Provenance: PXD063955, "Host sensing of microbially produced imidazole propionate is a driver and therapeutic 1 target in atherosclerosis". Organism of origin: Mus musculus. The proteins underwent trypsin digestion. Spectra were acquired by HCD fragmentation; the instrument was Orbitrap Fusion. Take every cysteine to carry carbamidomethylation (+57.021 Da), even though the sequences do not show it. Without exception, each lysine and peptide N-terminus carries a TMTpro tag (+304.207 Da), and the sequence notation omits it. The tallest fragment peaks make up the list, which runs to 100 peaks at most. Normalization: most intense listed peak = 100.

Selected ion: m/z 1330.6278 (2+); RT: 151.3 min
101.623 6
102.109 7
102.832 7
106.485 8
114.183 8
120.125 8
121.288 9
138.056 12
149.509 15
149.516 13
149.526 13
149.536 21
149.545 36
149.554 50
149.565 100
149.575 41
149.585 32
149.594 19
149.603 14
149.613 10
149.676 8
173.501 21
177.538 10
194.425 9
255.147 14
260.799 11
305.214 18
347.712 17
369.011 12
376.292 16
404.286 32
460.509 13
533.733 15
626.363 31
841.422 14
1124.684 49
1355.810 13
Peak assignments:
626.363,y6
404.286,b1 +V
841.422,b4 +YCN
255.147,y2-NH3
376.292,a1
305.214,whole tag
Candidate sequences:
- VYCNMETGETCISANPASVPR 60%
Neutral mass: 2659.241 Da